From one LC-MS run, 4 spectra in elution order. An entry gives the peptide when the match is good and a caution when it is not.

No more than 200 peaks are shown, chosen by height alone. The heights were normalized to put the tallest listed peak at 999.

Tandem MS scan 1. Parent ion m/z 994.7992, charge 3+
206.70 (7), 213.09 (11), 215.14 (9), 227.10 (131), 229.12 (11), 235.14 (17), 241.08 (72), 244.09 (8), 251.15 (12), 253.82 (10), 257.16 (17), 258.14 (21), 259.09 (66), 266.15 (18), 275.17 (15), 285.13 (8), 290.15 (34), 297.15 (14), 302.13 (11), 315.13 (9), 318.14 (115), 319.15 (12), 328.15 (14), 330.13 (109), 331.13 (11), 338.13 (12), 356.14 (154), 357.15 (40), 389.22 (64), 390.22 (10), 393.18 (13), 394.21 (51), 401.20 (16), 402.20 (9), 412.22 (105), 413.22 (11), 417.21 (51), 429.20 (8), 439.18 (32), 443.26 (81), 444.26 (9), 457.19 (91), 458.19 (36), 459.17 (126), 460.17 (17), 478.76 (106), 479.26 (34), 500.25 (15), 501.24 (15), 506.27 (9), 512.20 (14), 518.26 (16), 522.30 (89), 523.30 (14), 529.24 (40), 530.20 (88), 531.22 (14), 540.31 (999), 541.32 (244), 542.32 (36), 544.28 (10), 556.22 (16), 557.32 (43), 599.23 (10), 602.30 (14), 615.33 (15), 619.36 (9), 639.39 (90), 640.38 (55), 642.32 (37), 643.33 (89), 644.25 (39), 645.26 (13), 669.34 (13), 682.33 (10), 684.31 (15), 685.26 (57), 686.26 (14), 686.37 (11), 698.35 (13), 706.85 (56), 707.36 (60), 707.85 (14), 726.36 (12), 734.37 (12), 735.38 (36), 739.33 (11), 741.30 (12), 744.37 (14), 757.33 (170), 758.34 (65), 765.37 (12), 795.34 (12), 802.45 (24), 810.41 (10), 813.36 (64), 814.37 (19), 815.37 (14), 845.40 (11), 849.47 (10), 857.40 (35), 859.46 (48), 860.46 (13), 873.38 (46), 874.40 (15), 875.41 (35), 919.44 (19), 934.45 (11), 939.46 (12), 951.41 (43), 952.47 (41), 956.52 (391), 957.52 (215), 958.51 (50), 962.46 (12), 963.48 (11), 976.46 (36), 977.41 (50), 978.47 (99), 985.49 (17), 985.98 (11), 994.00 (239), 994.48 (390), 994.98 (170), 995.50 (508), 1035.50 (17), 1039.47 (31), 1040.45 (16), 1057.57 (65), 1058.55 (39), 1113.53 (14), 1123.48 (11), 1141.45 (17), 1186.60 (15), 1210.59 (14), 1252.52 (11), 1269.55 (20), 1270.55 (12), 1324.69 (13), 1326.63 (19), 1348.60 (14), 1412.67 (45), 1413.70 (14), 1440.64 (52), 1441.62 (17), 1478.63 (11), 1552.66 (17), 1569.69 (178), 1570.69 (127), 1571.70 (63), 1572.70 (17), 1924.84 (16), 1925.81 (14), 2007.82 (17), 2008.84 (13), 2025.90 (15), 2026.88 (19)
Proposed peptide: (carb)-SEAEANLKPLDDDEPEETPGYVPPAQK
Probability: 35%
Could also be: anything else 65%
Fragment annotation: 540.31 y5 | 956.52 y9 | 541.32 y5 isotope | 957.52 y9 isotope | 356.14 internal EPE | 459.17 internal LDDD | 318.14 internal PGY | 330.13 internal EAE | 478.76 y9++ | 457.19 internal PEET | 639.39 y6 | 443.26 y4 | 1057.57 y10 | 707.36 y13++ isotope | 685.26 internal PLDDDE | 706.85 y13++ | 417.21 internal PGYV | 394.21 internal PPAQ | 859.46 y8 | 1412.67 y13 | 357.15 internal EPE isotope | 458.19 internal PEET isotope | 479.26 y9++ isotope | 802.45 y7 | 258.14 y2-NH3 | 1326.63 b12 | 266.15 internal PPA | 257.16 y2-H2O | 460.17 internal LDDD isotope | 1552.66 b14-H2O | 1441.62 b13 | 1040.45 y19-NH3++ | 556.22 internal PLDDD | 275.17 y2 | 1186.60 y11 | 523.30 y5-NH3 | 328.15 internal ETP | 1925.81 b17 | 297.15 internal PAQ | 860.46 y8 isotope | 698.35 y13-NH3++ | 338.13 internal EPE-H2O | 741.30 b7-NH3 | 319.15 internal PGY isotope | 331.13 internal EAE isotope | 444.26 y4 isotope | 315.13 internal EAN

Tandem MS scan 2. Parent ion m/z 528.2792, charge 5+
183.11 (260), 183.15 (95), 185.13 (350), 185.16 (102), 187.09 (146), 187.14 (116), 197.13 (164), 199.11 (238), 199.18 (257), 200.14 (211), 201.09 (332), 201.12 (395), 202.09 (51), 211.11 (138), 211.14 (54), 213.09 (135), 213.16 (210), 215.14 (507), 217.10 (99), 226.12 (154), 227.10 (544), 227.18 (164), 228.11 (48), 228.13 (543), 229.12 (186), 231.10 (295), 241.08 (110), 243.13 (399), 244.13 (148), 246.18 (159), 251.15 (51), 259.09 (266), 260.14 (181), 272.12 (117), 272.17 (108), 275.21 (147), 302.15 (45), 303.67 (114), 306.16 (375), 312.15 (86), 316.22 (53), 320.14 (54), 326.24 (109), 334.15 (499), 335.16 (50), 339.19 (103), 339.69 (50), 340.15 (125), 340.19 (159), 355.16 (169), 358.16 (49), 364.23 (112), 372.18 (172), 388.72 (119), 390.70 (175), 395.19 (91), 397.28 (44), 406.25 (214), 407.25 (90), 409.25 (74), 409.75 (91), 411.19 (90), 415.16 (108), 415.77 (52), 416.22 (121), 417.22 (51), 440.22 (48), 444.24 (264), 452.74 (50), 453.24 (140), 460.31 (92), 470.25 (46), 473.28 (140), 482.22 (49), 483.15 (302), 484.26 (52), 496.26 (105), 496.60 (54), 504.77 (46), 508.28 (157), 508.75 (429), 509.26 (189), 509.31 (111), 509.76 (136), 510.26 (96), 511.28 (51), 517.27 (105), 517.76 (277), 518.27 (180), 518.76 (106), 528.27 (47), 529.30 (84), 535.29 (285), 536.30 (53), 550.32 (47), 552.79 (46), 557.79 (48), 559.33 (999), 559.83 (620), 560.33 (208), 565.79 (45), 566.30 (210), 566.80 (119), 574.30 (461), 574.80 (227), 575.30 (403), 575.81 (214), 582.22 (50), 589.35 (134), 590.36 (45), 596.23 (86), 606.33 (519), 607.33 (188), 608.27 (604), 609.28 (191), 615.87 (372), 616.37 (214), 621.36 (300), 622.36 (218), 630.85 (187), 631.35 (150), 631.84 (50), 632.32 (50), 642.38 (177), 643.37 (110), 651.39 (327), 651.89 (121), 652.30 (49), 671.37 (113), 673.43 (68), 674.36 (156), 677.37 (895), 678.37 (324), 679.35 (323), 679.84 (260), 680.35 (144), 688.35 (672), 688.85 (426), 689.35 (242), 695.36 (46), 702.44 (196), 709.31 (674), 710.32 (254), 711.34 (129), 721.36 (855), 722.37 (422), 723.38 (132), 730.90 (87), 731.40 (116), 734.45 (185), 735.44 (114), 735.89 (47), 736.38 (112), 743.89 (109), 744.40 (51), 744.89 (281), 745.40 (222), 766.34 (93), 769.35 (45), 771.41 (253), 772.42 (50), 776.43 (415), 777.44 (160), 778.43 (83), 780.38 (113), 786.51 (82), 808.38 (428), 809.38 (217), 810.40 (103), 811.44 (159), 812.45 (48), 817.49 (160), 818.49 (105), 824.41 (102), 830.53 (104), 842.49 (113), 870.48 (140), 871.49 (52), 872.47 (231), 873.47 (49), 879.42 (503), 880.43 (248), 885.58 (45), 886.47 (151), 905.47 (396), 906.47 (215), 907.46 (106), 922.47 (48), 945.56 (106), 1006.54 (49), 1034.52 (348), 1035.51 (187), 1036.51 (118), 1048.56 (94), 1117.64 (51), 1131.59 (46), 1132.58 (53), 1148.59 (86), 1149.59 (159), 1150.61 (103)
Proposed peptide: LNLNNHKDVTPEILEEVAAEMKK with an M+2 precursor
Probability: 98%
Taxon: Nematostella vectensis
Fragment annotation: 677.37 y6 | 688.35 b12++ | 228.13 b2 | 606.33 y5 | 574.30 y10++ | 688.85 b12++ isotope | 776.43 y7 | 575.30 y10++ 2nd isotope | 905.47 y8 | 1034.52 y9 | 678.37 y6 isotope | 679.35 b12-H2O++ | 535.29 y4 | 744.89 b13++ | 517.76 y9++ | 444.24 y8-H2O++ | 679.84 b12-NH3++ | 689.35 b12++ 2nd isotope | 574.80 y10++ isotope | 745.40 b13++ isotope | 906.47 y8 isotope | 406.25 y3 | 575.81 y10++ 3rd isotope | 200.14 a2 | 566.30 b10-H2O++ | 607.33 y5 isotope | 1035.51 y9 isotope | 630.85 y11++ | 518.27 y9++ isotope | 372.18 internal LEE | 777.44 y7 isotope | 340.19 internal PEI | 1149.59 b10 | 631.35 y11++ isotope | 275.21 y2 | 680.35 b12-NH3++ isotope | 453.24 y8++ | 211.11 b2-NH3 | 340.15 internal EEV-H2O | 416.22 b11+++ | 388.72 y7++ | 566.80 b10-H2O++ isotope | 1036.51 y9 2nd isotope | 272.12 internal AAE | 303.67 y5++ | 736.38 b13-NH3++ | 743.89 y13++ | 518.76 y9++ 2nd isotope | 496.26 y13+++ | 339.19 y6++ | 1048.56 b9 | 407.25 y3 isotope | 1132.58 b10-NH3 | 536.30 y4 isotope | 744.40 y13++ isotope | 358.16 internal EEV | 735.89 b13-H2O++ | 1131.59 b10-H2O | 565.79 y10-NH3++

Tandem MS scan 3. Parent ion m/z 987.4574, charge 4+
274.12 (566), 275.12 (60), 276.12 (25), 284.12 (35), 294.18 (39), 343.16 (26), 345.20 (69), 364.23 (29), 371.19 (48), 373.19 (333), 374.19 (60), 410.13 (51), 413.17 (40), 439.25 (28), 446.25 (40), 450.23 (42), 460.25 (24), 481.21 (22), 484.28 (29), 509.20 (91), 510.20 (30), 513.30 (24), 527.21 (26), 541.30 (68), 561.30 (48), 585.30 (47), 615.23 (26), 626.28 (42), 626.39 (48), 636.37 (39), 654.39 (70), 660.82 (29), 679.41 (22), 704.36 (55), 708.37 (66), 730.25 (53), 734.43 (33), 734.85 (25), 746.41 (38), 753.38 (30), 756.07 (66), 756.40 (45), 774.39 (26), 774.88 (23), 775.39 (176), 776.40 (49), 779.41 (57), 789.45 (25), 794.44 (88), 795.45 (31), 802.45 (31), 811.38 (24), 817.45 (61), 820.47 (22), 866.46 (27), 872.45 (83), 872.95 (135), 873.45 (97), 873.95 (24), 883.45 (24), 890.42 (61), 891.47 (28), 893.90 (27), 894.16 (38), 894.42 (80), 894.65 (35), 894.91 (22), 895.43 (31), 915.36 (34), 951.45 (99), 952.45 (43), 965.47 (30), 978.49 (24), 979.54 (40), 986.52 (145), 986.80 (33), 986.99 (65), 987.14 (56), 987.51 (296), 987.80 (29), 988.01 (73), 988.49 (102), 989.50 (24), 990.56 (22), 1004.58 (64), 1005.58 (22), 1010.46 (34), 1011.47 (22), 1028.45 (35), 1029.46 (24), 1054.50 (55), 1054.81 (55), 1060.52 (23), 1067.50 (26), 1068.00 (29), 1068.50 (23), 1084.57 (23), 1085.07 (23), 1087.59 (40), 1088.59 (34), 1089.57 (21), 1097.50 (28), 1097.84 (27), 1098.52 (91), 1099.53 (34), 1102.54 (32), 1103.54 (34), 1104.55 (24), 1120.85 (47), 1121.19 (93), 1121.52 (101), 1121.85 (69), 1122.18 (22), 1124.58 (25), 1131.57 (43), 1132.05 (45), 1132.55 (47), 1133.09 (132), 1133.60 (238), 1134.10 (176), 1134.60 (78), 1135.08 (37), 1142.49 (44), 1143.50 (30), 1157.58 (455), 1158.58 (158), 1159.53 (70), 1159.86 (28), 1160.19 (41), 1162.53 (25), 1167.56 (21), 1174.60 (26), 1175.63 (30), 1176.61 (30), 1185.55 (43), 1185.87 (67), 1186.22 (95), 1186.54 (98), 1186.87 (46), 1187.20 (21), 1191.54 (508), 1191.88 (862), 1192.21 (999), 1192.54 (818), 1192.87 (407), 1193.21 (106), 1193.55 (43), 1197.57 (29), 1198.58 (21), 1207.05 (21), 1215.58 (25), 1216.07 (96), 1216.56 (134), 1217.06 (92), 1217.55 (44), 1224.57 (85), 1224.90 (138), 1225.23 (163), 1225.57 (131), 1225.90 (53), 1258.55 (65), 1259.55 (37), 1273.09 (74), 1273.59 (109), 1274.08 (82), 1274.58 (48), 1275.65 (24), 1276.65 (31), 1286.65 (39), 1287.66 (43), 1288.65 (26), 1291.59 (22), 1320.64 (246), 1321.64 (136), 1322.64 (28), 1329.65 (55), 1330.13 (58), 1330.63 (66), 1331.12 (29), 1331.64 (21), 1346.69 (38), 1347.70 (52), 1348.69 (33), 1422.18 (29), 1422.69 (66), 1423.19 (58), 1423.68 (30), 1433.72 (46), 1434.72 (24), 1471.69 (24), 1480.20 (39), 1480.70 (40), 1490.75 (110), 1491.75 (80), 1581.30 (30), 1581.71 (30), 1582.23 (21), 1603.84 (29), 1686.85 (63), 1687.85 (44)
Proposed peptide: C(cam)LVPDAESDDGKINPAENTELMLRDEC(cam)TSVGSFFK with an M+2 precursor
Probability: 90%
Taxon: Nematostella vectensis
Fragment annotation: 1192.21 y32+++ 2nd isotope | 1191.88 y32+++ isotope | 1192.54 y32+++ 3rd isotope | 274.12 b2 | 1191.54 y32+++ | 373.19 b3 | 1225.23 y33+++ 2nd isotope | 1224.90 y33+++ isotope | 1216.56 y21++ isotope | 1225.57 y33+++ 3rd isotope | 1273.59 y22++ isotope | 1121.52 b30+++ 2nd isotope | 951.45 y16-NH3++ | 873.45 y8 isotope | 1216.07 y21++ | 1121.19 b30+++ isotope | 1217.06 y21++ 2nd isotope | 1224.57 y33+++ | 872.45 y8 | 1274.08 y22++ 2nd isotope | 894.42 y32++++ 2nd isotope | 1273.09 y22++ | 345.20 a3 | 1121.85 b30+++ 3rd isotope | 1422.69 y25++ isotope | 1258.55 y11-H2O | 890.42 b24+++ | 275.12 b2 isotope | 374.19 b3 isotope | 1423.19 y25++ 2nd isotope | 1274.58 y22++ 3rd isotope | 1120.85 b30+++ | 585.30 y5 | 413.17 internal PDAE | 294.18 y2 | 894.16 y32++++ isotope | 1259.55 y11-H2O isotope | 284.12 internal PDA | 895.43 y15++ | 1423.68 y25++ 3rd isotope | 1422.18 y25++ | 1068.00 y18++ isotope | 893.90 y32++++ | 615.23 internal PDAESD | 1067.50 y18++ | 1068.50 y18++ 2nd isotope | 1207.05 y21-H2O++

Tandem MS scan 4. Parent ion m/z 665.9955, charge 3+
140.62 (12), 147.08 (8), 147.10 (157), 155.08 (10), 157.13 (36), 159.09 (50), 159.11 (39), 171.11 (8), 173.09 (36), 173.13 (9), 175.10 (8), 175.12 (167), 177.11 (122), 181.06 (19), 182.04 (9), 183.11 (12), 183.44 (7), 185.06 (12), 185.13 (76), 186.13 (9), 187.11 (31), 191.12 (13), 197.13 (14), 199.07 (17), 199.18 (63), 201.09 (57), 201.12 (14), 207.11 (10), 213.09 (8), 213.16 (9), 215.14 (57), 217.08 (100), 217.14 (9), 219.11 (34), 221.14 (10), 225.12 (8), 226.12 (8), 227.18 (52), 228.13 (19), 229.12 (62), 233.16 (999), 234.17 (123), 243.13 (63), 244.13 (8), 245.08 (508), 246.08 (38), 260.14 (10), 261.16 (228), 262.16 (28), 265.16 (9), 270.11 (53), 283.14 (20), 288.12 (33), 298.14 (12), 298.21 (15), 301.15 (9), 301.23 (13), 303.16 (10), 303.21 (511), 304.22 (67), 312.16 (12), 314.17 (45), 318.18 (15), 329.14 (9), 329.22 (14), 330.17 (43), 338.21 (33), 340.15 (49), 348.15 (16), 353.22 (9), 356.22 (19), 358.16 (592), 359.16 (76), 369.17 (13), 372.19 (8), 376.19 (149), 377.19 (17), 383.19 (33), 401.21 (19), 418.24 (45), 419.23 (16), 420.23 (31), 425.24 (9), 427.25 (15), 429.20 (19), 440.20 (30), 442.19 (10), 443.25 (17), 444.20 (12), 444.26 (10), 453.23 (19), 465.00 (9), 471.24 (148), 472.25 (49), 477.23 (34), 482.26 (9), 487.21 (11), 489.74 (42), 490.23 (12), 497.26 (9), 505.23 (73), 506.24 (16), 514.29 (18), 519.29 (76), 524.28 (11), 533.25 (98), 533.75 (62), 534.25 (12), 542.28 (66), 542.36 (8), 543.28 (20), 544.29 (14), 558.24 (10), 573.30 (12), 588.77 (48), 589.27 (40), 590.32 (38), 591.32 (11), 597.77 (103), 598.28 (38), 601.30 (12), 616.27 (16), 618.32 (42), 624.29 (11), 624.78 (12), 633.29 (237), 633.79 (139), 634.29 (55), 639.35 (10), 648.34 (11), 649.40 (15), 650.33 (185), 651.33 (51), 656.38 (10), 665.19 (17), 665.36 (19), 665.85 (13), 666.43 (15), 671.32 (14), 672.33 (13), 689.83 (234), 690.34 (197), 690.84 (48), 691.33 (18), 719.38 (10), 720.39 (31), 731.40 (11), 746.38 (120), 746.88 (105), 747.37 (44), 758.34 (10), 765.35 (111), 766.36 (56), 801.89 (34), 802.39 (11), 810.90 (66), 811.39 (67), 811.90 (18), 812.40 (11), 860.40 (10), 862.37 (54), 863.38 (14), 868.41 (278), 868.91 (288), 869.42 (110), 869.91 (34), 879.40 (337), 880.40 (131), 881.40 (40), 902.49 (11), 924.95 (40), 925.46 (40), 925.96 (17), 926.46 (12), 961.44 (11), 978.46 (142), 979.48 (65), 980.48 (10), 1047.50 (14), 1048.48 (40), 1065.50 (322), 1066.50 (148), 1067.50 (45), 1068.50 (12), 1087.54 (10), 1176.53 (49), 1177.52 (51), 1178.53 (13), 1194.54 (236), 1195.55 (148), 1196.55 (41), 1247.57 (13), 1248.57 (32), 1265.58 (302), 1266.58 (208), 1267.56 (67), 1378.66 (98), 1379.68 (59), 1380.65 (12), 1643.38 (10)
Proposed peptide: FLDELLAESVNDMTDKR
Probability: 99%
Taxon: Nematostella vectensis
Fragment annotation: 233.16 a2 | 358.16 internal LDE | 303.21 y2 | 245.08 internal DE | 879.40 y7 | 1065.50 y9 | 1265.58 y11 | 868.91 y15++ isotope | 868.41 y15++ | 633.29 y11++ | 1194.54 y10 | 689.83 y12++ | 261.16 b2 | 1266.58 y11 isotope | 690.34 y12++ isotope | 650.33 y5 | 175.12 y1 | 376.19 b3 | 1195.55 y10 isotope | 471.24 internal LDEL | 1066.50 y9 isotope | 978.46 y8 | 633.79 y11++ isotope | 880.40 y7 isotope | 234.17 a2 isotope | 746.38 y13++ | 765.35 y6 | 869.42 y15++ 2nd isotope | 746.88 y13++ isotope | 597.77 y10++ | 217.08 internal ES | 533.25 y9++ | 1378.66 y12 | 185.13 internal LA | 519.29 y4 | 359.16 internal LDE isotope | 505.23 b4 | 304.22 y2 isotope | 810.90 y14++ | 979.48 y8 isotope | 243.13 internal EL | 199.18 internal LL-CO | 533.75 y9++ isotope | 229.12 internal LD | 215.14 internal EL-CO | 201.09 internal AE | 766.36 y6 isotope | 634.29 y11++ 2nd isotope | 862.37 y7-NH3 | 270.11 internal AES-H2O | 227.18 internal LL | 1177.52 y10-NH3 | 651.33 y5 isotope | 1176.53 y10-H2O | 472.25 internal LDEL isotope | 340.15 internal LDE-H2O | 588.77 y10-H2O++ | 690.84 y12++ 2nd isotope | 418.24 y3 | 314.17 internal LAE | 1067.50 y9 2nd isotope | 747.37 y13++ 2nd isotope | 618.32 b5 | 489.74 y8++ | 1196.55 y10 2nd isotope | 881.40 y7 2nd isotope | 1048.48 y9-NH3 | 925.46 y16++ isotope | 589.27 y10-H2O++ isotope | 924.95 y16++ | 159.11 internal SV-CO | 598.28 y10++ isotope | 590.32 a5 | 246.08 internal DE isotope | 157.13 internal LA-CO | 173.09 internal AE-CO | 869.91 y15++ 3rd isotope | 801.89 y14-H2O++ | 477.23 a4 | 288.12 internal AES | 338.21 internal ELL-H2O | 187.11 internal SV | 440.20 y7++ | 262.16 b2 isotope | 401.21 y3-NH3 | 356.22 internal ELL | 691.33 y12++ 3rd isotope | 199.07 internal ES-H2O | 377.19 b3 isotope | 925.96 y16++ 2nd isotope | 506.24 b4 isotope | 298.21 internal LLA | 427.25 internal ELLA | 201.12 internal LD-CO | 863.38 y7-NH3 isotope | 1178.53 y10-NH3 isotope | 1247.57 y11-H2O | 624.78 y11-NH3++ | 926.46 y16++ 3rd isotope | 1068.50 y9 3rd isotope | 802.39 y14-H2O++ isotope | 624.29 y11-H2O++ | 731.40 b6 | 961.44 y8-NH3 | 591.32 a5 isotope | 980.48 y8 2nd isotope | 329.14 internal VND | 301.15 internal SVN | 186.13 internal LA isotope | 225.12 internal EL-H2O

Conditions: The sample was taken from Nematostella vectensis. Proteins were proteolysed with trypsin. Acquired on Q Exactive with HCD.